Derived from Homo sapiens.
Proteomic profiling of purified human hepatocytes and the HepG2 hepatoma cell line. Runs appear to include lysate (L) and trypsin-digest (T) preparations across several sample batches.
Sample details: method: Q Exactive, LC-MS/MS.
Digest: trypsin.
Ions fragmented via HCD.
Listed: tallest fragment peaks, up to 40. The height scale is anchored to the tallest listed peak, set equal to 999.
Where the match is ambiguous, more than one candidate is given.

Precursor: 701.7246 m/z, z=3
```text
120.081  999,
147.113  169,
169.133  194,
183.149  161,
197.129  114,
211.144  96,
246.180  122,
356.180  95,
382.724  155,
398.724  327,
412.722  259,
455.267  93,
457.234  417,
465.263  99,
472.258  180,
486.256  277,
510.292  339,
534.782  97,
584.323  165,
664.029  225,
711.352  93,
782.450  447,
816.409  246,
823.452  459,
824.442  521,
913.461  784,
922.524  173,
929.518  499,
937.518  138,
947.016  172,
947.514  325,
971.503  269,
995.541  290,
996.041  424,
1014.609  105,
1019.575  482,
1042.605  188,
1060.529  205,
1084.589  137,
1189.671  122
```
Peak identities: 147.113 [y1], 246.180 [y2], 823.452 [y7], 922.524 [y8], 1019.575 [y9], 510.292 [y9^2], 947.016 [y17^2], 995.541 [y18^2], 664.029 [y18^3], 211.144 [b2], 824.442 [b8], 412.722 [b8^2], 937.518 [b9], 1084.589 [b10], 183.149 [a2], 169.133 [internal-PV-28], 197.129 [internal-PV], 120.081 [imm(F)], 947.514 [y17^2 isotope], 996.041 [y18^2 isotope]
Putative IDs:
  IPGTNRQGIFPVSYVEVVK - 99%
Modifications: none
Molecular formula: C97H155N25O27
Precursor mass error: -0.2 ppm
Organism: Homo sapiens
Order not shown by the fragments: G3-G8, S13-V17